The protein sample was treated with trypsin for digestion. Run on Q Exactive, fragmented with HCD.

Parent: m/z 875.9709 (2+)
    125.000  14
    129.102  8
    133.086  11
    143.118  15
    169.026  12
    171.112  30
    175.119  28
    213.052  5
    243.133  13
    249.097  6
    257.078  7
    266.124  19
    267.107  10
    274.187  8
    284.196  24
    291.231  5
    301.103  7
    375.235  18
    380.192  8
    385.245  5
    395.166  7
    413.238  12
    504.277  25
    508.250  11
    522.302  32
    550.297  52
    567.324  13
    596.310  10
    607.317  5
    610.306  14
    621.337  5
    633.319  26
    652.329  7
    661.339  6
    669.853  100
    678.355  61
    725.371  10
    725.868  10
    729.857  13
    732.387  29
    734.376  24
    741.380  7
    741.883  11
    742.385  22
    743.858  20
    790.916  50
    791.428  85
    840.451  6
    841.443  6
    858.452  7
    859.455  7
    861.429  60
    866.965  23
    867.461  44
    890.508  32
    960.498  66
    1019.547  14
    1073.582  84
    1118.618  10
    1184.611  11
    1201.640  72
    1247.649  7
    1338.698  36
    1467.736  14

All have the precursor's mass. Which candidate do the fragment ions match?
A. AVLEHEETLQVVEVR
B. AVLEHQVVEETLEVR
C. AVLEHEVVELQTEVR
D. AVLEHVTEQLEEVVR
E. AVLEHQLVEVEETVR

AVLEHQLVEVEETVR, candidate E. Count of matched b and y ions: 13 for A, 15 for B, 15 for C, 13 for D and 24 for E.

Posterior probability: 0.99
Fragment annotation:
669.853 → y11^2+
1073.582 → y9
1201.640 → y10
960.498 → y8
678.355 → b6
861.429 → y7
550.297 → b5
790.916 → y13^2+
867.461 → p-NH3^2+
1338.698 → y11
522.302 → a5
890.508 → b8
171.112 → b2
732.387 → y6
175.119 → y1
633.319 → y5
504.277 → y4
734.376 → y12^2+
284.196 → b3
866.965 → p-H2O^2+
266.124 → internal HQ
375.235 → y3
143.118 → a2
1019.547 → b9
1467.736 → y12
243.133 → internal LE
413.238 → b4
1184.611 → y10-NH3
508.250 → internal LEHQ
1118.618 → b10
725.868 → y12-NH3^2+
267.107 → internal EH
725.371 → y12-H2O^2+
380.192 → internal LEH
274.187 → y2
395.166 → internal EHQ
249.097 → internal EH-H2O
840.451 → y14^2+
385.245 → a4